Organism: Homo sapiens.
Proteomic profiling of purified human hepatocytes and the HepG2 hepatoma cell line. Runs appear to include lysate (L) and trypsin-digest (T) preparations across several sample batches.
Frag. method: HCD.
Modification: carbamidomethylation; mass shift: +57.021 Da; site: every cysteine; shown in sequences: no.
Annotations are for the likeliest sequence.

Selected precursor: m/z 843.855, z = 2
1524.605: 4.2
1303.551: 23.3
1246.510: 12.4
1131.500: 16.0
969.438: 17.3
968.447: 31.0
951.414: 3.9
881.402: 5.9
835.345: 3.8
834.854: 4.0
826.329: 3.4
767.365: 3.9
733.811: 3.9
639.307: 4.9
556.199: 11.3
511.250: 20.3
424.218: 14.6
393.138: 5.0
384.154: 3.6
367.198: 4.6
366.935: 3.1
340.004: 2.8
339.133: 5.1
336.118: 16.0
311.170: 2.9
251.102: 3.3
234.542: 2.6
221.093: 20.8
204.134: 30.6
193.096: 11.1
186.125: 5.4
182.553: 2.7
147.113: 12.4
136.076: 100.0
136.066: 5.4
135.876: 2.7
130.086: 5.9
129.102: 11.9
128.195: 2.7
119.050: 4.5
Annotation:
147.113	y1
204.134	y2
367.198	y3
424.218	y4
511.250	y5
639.307	y6
767.365	y7
881.402	y8
968.447	y9
1131.500	y10
1303.551	y12
733.811	y13^2+
221.093	b2
384.154	b3
556.199	b5
129.102	y1-H2O
130.086	y1-NH3
186.125	y2-H2O
951.414	y9-NH3
193.096	a2
834.854	prec-H2O^2+
835.345	prec-NH3^2+
251.102	int. YS
336.118	int. YGD
393.138	int. GYGD
136.076	imm. Y
Putative peptide: YGYGDYSNQQSGYGK
Confidence in the match: secure
Modifications: none
Elemental formula: C74H99N19O27
Residues the ladder does not order: Y1-G2, G4-D5